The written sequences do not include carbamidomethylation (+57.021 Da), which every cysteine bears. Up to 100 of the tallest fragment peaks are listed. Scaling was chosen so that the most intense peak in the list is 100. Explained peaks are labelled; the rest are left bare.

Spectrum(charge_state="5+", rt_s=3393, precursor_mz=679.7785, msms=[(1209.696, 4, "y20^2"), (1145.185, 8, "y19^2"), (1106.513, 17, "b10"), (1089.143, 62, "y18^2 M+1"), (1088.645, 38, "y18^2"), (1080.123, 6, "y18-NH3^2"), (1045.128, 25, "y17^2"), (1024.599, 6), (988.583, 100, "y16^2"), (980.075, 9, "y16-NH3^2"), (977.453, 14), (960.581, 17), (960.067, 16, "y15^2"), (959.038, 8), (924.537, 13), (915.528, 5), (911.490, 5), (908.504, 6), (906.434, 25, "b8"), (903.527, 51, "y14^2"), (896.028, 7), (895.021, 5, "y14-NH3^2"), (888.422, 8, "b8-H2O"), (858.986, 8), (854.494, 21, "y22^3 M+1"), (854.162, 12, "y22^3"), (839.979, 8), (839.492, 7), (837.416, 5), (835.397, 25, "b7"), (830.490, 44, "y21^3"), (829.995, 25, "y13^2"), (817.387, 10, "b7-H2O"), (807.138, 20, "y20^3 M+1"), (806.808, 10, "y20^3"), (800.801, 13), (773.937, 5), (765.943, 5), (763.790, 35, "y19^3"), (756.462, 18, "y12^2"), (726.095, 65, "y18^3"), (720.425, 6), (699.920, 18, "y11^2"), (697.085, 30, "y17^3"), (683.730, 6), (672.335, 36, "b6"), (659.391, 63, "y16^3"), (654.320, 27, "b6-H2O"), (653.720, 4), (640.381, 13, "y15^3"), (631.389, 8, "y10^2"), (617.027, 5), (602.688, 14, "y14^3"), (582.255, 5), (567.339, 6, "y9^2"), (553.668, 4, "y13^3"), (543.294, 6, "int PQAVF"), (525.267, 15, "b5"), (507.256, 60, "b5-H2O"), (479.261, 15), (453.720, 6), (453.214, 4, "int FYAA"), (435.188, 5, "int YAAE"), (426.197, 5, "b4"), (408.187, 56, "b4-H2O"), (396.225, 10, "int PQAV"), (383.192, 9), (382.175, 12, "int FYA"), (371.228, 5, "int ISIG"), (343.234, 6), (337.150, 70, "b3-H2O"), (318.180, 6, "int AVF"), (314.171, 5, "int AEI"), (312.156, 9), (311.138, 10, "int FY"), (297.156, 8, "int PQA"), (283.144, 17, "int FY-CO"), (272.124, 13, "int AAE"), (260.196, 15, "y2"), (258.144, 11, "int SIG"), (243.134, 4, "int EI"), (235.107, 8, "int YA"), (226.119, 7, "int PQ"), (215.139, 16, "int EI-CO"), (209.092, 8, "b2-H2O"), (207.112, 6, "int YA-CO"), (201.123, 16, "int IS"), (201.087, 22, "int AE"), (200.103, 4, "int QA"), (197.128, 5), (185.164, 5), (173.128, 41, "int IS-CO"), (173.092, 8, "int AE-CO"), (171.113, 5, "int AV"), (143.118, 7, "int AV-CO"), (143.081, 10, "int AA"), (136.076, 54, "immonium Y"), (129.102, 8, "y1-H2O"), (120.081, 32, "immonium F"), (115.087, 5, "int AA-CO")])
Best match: EPQAVFYAAEISIGLFFLHKRGIIYRDLK [confident]
PTMs: none | Precursor mass error: -1.2 ppm | Bond coverage: 18 of 28 | Protein's organism: Homo sapiens | Neutral mass: 3393.856 Da | Order taken from the database: E1-A4, R21-D27, L28-K29

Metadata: Sample species: Homo sapiens. Digestion enzyme: trypsin. Fragmented by HCD.